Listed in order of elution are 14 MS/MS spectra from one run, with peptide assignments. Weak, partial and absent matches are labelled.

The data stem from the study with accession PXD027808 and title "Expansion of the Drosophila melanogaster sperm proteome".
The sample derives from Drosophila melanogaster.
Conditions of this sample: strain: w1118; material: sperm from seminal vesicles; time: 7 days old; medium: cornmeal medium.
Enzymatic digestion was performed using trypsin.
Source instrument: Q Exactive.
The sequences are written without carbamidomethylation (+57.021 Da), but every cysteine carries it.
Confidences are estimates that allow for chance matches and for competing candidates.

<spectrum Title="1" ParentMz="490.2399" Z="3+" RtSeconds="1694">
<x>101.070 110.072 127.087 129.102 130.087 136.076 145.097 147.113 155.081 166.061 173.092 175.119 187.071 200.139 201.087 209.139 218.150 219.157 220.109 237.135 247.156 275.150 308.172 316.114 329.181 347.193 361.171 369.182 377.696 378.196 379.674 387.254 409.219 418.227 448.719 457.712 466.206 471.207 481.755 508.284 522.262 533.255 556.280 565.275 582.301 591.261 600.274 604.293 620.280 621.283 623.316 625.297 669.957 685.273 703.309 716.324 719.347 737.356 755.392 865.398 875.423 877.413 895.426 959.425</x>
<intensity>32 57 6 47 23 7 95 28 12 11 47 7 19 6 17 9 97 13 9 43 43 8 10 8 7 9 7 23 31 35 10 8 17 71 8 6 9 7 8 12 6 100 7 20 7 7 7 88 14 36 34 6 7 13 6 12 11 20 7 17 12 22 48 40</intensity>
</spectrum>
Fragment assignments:
- y1, 147.11
- y2, 218.15
- y3, 347.19
- y4, 418.23
- y5, 533.26
- y6, 604.29
- b2, 173.09
- b4, 409.22
- b5, 508.28
- b6, 623.32
- b7, 737.36
- b7 2+, 369.18
- y1-H2O, 129.10
- y1-NH3, 130.09
- y2-H2O, 200.14
- y3-H2O, 329.18
- b2-H2O, 155.08
- b7-H2O, 719.35
- a2, 145.10
- int AD, 187.07
- int AE, 201.09
- int VH-CO, 209.14
- int VH, 237.14
- int AVH, 308.17
- int DAE, 316.11
- int HVDN, 466.21
- immonium Q, 101.07
- immonium H, 110.07
Top hit: TAVHVDNQADAEAK
Match probability: 0.99
PTMs: none | Order not shown by the fragments: T1-A2, V3-H4

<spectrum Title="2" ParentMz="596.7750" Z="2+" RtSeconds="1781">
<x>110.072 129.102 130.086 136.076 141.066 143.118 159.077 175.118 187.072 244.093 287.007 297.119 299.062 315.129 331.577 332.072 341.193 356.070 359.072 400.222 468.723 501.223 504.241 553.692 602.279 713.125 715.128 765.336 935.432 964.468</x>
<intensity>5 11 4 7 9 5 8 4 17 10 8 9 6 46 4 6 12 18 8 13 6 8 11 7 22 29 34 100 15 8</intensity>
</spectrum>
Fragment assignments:
- y3, 341.19
- y4, 501.22
- y5, 602.28
- y6, 765.34
- y8, 935.43
- b2, 187.07
- b4, 315.13
- y1-H2O, 129.10
- y1-NH3, 130.09
- b4-H2O, 297.12
- a2, 159.08
- int DAG, 244.09
- immonium H, 110.07
- immonium Y, 136.08
Top hit: ADAGIYTCHGK
Match probability: 0.99
PTMs: only the fixed ones | Protein: Terribly reduced optic lobes, isoform BD (trol, A0ACD4DAU3) | Order not shown by the fragments: A1-D2, H9-K11

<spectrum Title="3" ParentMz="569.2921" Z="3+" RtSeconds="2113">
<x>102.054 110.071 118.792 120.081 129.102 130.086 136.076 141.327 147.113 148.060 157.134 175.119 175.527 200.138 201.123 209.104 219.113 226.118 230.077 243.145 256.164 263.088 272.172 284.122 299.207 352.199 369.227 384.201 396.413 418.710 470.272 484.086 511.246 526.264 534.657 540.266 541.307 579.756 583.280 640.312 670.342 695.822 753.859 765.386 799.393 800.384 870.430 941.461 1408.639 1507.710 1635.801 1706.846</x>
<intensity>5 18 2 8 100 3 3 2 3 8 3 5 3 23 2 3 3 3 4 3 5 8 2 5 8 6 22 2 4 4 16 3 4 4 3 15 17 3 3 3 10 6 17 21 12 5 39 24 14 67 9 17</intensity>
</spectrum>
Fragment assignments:
- y1, 175.12
- y2, 272.17
- y3, 369.23
- y4, 470.27
- y5, 541.31
- y6, 670.34
- y7, 799.39
- y8, 870.43
- y9, 941.46
- y14 2+, 753.86
- b2, 200.14
- b3, 299.21
- b7, 765.39
- b8 2+, 418.71
- b11 2+, 583.28
- y3-NH3, 352.20
- y13-NH3 2+, 695.82
- int HA, 209.10
- immonium E, 102.05
- immonium H, 110.07
Top hit: AKVEAEHAAEEATPPR
Match probability: 0.90
PTMs: none | Protein: Dynein-1, subspecies f (Dhc98D, Q9VAV5) | Order not shown by the fragments: A1-K2, E4-H7

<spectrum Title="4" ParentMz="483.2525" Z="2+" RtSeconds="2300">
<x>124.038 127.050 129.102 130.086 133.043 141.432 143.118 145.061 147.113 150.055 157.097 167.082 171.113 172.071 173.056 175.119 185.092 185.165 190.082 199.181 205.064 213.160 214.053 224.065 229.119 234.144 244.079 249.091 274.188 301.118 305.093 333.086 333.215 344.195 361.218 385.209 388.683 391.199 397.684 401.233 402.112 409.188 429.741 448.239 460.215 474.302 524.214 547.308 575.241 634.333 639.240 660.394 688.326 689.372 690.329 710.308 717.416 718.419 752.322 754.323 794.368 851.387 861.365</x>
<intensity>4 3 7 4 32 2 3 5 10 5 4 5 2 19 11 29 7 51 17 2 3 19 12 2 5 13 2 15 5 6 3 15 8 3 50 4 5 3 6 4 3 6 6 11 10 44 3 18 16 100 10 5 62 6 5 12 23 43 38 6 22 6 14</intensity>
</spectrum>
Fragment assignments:
- y1, 147.11
- y2, 234.14
- y3, 333.22
- y4, 448.24
- y5, 547.31
- y6, 660.39
- y7, 717.42
- b2, 249.09
- y1-H2O, 129.10
- y1-NH3, 130.09
- b2-CH4SO, 185.09
Top hit: TM(ox)GIVDVSK
Match probability: 0.90
PTMs: oxidation on M2 | Protein: Cytosol aminopeptidase (S-Lap5, Q8T4F1) | Order not shown by the fragments: T1-M2
Probably mixed in: IVIDDSM(ox)R, 2+, precursor 482.74. Ions: y1 175.12, b2 213.16, y3 409.19, y4 524.21, y5 639.24, y6 752.32

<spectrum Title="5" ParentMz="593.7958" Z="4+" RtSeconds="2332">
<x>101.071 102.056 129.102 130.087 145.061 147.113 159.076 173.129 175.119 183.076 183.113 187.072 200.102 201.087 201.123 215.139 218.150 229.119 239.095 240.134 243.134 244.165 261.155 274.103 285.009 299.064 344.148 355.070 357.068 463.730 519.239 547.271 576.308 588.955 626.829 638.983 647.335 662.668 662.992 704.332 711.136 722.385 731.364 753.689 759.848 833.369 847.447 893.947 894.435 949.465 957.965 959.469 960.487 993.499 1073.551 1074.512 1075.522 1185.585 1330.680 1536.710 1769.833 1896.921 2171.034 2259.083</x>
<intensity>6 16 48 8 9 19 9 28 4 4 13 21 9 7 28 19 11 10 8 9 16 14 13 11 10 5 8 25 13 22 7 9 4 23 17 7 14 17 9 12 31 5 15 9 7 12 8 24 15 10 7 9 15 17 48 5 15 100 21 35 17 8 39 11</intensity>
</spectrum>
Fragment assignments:
- y1, 147.11
- y2, 261.16
- y4, 519.24
- y5, 647.34
- y7, 847.45
- y9, 1073.55
- y11, 1330.68
- y12 2+, 722.39
- y15 2+, 893.95
- y16 2+, 957.97
- y16 3+, 638.98
- y17 2+, 993.50
- y17 3+, 662.67
- y20, 2259.08
- y20 3+, 753.69
- b2, 201.12
- y1-H2O, 129.10
- y1-NH3, 130.09
- y8-NH3, 959.47
- y10-NH3, 1185.59
- y15-NH3, 1769.83
- y16-H2O, 1896.92
- y16-NH3 2+, 949.47
- b2-H2O, 183.11
- b3-H2O, 240.13
- a2, 173.13
- int SG, 145.06
- int GE-CO, 159.08
- int EA-H2O, 183.08
- int GE, 187.07
- int AQ, 200.10
- int EA, 201.09
- int DI, 229.12
- int SGE, 274.10
- immonium Q, 101.07
- immonium E, 102.06
Top hit: LSGEAQNNDIKEPESIKEENK
Match probability: 0.99
PTMs: none | Order not shown by the fragments: G3-E4, N7-D9, K11-E12, P13-E14, S15-I16

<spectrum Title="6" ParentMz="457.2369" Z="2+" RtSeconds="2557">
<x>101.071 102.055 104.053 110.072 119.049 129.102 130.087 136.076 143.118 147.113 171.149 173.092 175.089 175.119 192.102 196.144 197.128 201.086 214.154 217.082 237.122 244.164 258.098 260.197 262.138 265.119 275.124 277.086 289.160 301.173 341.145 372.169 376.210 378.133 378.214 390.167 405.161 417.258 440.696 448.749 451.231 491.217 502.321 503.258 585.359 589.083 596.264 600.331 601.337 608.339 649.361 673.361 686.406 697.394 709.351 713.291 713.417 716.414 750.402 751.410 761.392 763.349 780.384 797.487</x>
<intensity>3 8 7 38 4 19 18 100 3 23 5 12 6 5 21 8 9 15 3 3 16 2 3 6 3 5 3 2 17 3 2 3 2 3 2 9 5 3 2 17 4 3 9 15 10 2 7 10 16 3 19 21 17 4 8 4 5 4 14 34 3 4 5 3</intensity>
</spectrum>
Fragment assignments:
- y1, 147.11
- y2, 260.20
- y4, 502.32
- y5, 649.36
- y6, 750.40
- b2, 265.12
- y1-H2O, 129.10
- y1-NH3, 130.09
- y5-CH4SO, 585.36
- y6-CH4SO, 686.41
- a2, 237.12
- int TM(ox)E, 378.13
- int M(ox)EL, 390.17
- int TM(ox)EL, 491.22
- immonium E, 102.06
- immonium M, 104.05
- immonium Y, 136.08
Top hit: YTM(ox)ELLK
Match probability: 0.98
PTMs: oxidation on M3 | Protein: Glutamate dehydrogenase (bb8, Q9VCN3) | Order not shown by the fragments: E4-L5

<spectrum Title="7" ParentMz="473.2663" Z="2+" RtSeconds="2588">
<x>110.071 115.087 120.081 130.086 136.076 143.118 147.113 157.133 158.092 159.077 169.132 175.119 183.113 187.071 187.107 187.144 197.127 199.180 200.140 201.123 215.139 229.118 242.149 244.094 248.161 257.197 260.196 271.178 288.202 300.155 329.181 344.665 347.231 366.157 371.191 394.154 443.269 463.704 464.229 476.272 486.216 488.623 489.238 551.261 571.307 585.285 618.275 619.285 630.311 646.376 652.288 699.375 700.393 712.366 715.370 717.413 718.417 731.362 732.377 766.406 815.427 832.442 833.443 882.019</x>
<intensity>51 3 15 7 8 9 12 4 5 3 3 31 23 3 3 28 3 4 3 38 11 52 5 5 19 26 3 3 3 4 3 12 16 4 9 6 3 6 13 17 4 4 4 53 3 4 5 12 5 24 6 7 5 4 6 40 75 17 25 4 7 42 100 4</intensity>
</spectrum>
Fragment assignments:
- y1, 147.11
- y2, 248.16
- y3, 347.23
- y4, 476.27
- y6, 646.38
- y7, 717.41
- y8, 832.44
- b2, 229.12
- b3, 300.16
- y1-NH3, 130.09
- y7-NH3, 700.39
- a2, 201.12
- int AGI, 242.15
- int DAG, 244.09
- int AGIE, 371.19
Top hit: IDAGIEVTK
Match probability: 0.99
PTMs: none | Protein: GH26960p (Porin2, Q9VKP2) | Order not shown by the fragments: G4-I5

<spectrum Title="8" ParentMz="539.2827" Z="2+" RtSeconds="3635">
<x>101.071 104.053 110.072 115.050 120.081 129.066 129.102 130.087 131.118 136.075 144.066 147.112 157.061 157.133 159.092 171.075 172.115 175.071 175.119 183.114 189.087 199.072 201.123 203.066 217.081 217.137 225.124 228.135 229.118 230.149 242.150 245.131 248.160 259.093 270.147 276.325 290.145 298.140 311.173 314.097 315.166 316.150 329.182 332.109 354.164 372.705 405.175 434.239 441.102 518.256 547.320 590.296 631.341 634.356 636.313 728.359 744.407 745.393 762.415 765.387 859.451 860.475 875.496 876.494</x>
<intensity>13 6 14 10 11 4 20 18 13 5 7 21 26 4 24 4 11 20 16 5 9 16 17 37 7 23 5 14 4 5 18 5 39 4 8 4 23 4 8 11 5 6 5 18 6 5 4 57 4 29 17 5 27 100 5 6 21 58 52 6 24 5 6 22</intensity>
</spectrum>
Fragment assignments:
- y1, 147.11
- y2, 248.16
- y3, 434.24
- y4, 547.32
- y5, 634.36
- y6, 762.42
- y7, 875.50
- b2, 203.07
- b3, 316.15
- y1-H2O, 129.10
- y1-NH3, 130.09
- y2-H2O, 230.15
- y6-H2O, 744.41
- y6-NH3, 745.39
- y6-H2O 2+, 372.71
- b3-H2O, 298.14
- a2, 175.07
- int SI-H2O, 183.11
- int SI, 201.12
- int DL, 229.12
- int LQ, 242.15
- int LQS-H2O, 311.17
- int LQS, 329.18
- immonium Q, 101.07
- immonium W, 159.09
Top hit: SDLQSIWTK
Match probability: 0.99
PTMs: none | Protein: Male fertility factor kl3 (kl-3, A8Y5B7) | Order not shown by the fragments: S1-D2
Probably mixed in: DTDLLLDDR, 2+, precursor 538.27. Ions: y1 175.12, b2 217.08, y2 290.15, b3 332.11, y3 405.18, y4 518.26, y5 631.34, y7 859.45

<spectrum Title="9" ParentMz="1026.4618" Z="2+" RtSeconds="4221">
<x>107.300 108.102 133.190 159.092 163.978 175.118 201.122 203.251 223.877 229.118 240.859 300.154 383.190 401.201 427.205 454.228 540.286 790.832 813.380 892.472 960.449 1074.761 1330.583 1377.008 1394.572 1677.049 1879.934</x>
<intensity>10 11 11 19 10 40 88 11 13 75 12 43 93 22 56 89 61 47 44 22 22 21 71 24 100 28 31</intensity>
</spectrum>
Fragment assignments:
- y1, 175.12
- y3, 427.21
- y4, 540.29
- y7, 813.38
- y8, 960.45
- y13 2+, 790.83
- b2, 229.12
- b3, 300.15
- b4, 401.20
- b4-H2O, 383.19
- b5-H2O, 454.23
- a2, 201.12
- immonium W, 159.09
Top hit: DIATAWGTM(ox)EFGTDIHDR
Match probability: 0.99
PTMs: oxidation on M9 | Protein: Male fertility factor kl5 (kl-5, Q5LJN5) | Order not shown by the fragments: D1-I2, W6-E10, G12-D14, H16-D17

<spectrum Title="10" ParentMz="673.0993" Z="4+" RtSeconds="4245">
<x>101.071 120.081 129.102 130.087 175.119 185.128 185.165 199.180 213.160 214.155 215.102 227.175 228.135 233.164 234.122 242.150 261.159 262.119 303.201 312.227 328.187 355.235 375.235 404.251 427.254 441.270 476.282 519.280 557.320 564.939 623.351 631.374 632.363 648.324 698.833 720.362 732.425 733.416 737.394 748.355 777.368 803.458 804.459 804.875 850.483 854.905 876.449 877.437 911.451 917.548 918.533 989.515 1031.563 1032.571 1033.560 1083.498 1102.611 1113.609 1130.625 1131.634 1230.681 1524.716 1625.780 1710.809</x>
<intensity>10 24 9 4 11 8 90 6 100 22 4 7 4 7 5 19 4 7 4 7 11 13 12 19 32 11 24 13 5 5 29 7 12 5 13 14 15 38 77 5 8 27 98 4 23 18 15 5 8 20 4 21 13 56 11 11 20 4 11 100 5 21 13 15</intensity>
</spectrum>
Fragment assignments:
- y1, 175.12
- y3, 375.24
- y4, 476.28
- y5, 623.35
- y6, 737.39
- y7, 850.48
- b2, 185.13
- b12 2+, 698.83
- b13, 1524.72
- b14, 1625.78
- y6-NH3, 720.36
- b14-NH3 2+, 804.88
- b15-H2O 2+, 854.91
- b16-H2O 2+, 911.45
- immonium Q, 101.07
- immonium F, 120.08
Top hit: LANPHYKPEM(ox)QAQTTLINFTVTR
Match probability: 0.90
PTMs: oxidation on M10 | Order not shown by the fragments: L1-A2, N3-A12, T15-L16, V21-T22
Probably mixed in: LVVDIATLNTGVK, 2+, precursor 671.90. Ions: b2 213.16, y3 303.20, b3 312.23, y4 404.25, b4 427.25, y6 631.37, y7 732.43, y8 803.46

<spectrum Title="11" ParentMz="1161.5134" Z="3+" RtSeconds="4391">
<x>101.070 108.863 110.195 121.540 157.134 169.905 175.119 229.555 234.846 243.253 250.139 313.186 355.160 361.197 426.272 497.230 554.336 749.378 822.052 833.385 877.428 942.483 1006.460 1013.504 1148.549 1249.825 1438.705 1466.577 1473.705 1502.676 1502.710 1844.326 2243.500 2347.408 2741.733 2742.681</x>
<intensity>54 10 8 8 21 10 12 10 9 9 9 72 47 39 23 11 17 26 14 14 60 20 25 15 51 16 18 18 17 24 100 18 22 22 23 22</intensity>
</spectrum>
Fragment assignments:
- y1, 175.12
- y2, 361.20
- y6, 749.38
- y8, 877.43
- y9, 1006.46
- y11, 1148.55
- y14, 1502.71
- y15 2+, 833.39
- b3, 313.19
- b4, 426.27
- b5, 554.34
- y9-CH4SO, 942.48
- y14-CH4SO, 1438.71
- a2, 157.13
- int PEQ, 355.16
- immonium Q, 101.07
Top hit: ALQLQGCTTCHVDGM(ox)EYPEQAAEGAAM(ox)AVWR
Match probability: 0.90
PTMs: oxidation on M15 and oxidation on M27 | Protein: Cytosol aminopeptidase (S-Lap8, Q7K5K9) | Order not shown by the fragments: A1-Q3, G6-E16, P18-Q20, G24-A25, A26-V29

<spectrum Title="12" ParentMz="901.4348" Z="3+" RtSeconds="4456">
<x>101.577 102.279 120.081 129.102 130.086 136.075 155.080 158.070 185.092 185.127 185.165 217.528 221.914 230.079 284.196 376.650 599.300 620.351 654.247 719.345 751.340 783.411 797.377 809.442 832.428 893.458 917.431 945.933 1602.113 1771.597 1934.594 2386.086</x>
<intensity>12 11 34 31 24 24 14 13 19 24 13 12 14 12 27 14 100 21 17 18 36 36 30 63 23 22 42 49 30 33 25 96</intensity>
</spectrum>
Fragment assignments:
- y5, 620.35
- y6, 783.41
- y15 2+, 917.43
- y16 2+, 945.93
- b6, 599.30
- y1-H2O, 129.10
- y1-NH3, 130.09
- b2-H2O, 185.09
- immonium Y, 136.08
Top hit: TTIPGENVGPGPNYYDLMYYRPGK
Match probability: 0.60

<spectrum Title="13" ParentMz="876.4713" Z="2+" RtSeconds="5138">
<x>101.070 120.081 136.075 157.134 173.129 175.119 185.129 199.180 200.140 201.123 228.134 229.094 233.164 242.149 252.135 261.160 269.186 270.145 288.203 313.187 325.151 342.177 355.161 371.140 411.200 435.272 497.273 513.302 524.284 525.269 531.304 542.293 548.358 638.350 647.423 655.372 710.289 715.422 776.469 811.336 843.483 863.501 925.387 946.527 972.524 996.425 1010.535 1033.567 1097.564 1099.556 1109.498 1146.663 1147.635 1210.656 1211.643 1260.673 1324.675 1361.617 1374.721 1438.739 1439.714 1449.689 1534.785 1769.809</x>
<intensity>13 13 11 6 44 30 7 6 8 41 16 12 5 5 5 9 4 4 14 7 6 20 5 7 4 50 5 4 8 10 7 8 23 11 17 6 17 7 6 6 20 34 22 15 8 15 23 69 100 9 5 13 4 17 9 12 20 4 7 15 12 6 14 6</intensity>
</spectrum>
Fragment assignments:
- y1, 175.12
- y2, 288.20
- y3, 435.27
- y4, 548.36
- y5, 647.42
- y6, 776.47
- y7, 863.50
- y8, 1010.54
- y9, 1097.56
- y10, 1210.66
- y12, 1438.74
- b2, 201.12
- b5, 542.29
- b6, 655.37
- y9-CH4SO, 1033.57
- y13-NH3, 1534.79
- b5-H2O, 524.28
- b5-NH3, 525.27
- b6-NH3, 638.35
- a2, 173.13
- int IN-CO, 200.14
- int IN, 228.13
- int NN, 229.09
- int IF-CO, 233.16
- int IF, 261.16
- int INN, 342.18
- immonium F, 120.08
Top hit: SIINNLSM(ox)SEVIFLR
Match probability: 0.99
PTMs: oxidation on M8 | Protein: Dynein-1, subspecies f (Dhc98D, Q9VAV5) | Order not shown by the fragments: S1-I2

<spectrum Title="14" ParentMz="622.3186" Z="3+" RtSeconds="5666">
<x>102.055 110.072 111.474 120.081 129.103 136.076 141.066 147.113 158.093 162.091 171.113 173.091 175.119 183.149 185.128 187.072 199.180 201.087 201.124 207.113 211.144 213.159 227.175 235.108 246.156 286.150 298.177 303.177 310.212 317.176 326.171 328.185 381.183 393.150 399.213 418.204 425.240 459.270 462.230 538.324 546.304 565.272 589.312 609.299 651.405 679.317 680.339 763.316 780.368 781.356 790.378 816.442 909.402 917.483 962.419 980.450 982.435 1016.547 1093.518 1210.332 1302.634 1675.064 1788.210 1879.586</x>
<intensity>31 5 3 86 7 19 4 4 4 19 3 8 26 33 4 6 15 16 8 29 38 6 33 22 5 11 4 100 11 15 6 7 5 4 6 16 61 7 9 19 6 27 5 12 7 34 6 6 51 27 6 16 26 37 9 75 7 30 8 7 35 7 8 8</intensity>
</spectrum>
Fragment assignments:
- y1, 175.12
- y2, 303.18
- y3, 418.20
- y4, 565.27
- y5, 679.32
- y6, 780.37
- y7, 909.40
- y8, 980.45
- y9, 1093.52
- b2, 235.11
- y1-NH3, 158.09
- y2-NH3, 286.15
- y8-H2O, 962.42
- a2, 207.11
- int AE-CO, 173.09
- int PL-CO, 183.15
- int IA, 185.13
- int LI-CO, 199.18
- int AE, 201.09
- int PL, 211.14
- int LV, 213.16
- int LI, 227.18
- int SPL, 298.18
- int PLV, 310.21
- int LVD, 328.19
- int PLVD, 425.24
- int PLVDL, 538.32
- int PLVDLI, 651.41
- immonium E, 102.06
- immonium F, 120.08
Top hit: FSPLVDLIAETNFDQR
Match probability: 0.99
PTMs: none | Order not shown by the fragments: F1-S2, P3-L7